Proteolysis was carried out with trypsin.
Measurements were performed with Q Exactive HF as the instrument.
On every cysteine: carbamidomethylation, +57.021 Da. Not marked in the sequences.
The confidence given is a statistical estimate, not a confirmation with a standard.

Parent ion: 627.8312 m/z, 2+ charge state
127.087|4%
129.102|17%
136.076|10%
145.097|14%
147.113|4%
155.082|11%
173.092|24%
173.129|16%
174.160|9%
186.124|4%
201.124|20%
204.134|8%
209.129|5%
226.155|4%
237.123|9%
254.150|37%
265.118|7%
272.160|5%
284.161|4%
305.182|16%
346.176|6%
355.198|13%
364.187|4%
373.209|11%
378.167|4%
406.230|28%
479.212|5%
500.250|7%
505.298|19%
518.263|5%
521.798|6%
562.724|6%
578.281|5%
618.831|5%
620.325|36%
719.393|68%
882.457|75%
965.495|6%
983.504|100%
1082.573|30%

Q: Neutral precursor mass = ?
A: The m/z less the proton mass (1.00728), all multiplied by 2, is 1253.648 Da.

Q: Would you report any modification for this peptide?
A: No, none to report.

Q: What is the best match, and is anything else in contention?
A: ATVTYVDVTTGK
Match probability: 99%

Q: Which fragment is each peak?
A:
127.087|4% ?
129.102|17% y1-H2O
136.076|10% Y immonium
145.097|14% a2
147.113|4% y1
155.082|11% b2-H2O
173.092|24% b2
173.129|16% TV-CO internal
174.160|9% ?
186.124|4% y2-H2O
201.124|20% TV internal
204.134|8% y2
209.129|5% ?
226.155|4% ?
237.123|9% TY-CO internal
254.150|37% b3-H2O
265.118|7% TY internal
272.160|5% b3
284.161|4% ?
305.182|16% y3
346.176|6% VTY-H2O internal
355.198|13% b4-H2O
364.187|4% VTY internal
373.209|11% b4
378.167|4% YVD internal
406.230|28% y4
479.212|5% TYVD internal
500.250|7% ?
505.298|19% y5
518.263|5% b5-H2O
521.798|6% ?
562.724|6% ?
578.281|5% ?
618.831|5% precursor-H2O 2+
620.325|36% y6
719.393|68% y7
882.457|75% y8
965.495|6% y9-H2O
983.504|100% y9
1082.573|30% y10

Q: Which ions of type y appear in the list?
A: y1, y2, y3, y4, y5, y6, y7, y8, y9 and y10.

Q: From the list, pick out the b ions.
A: b2, b3 and b4.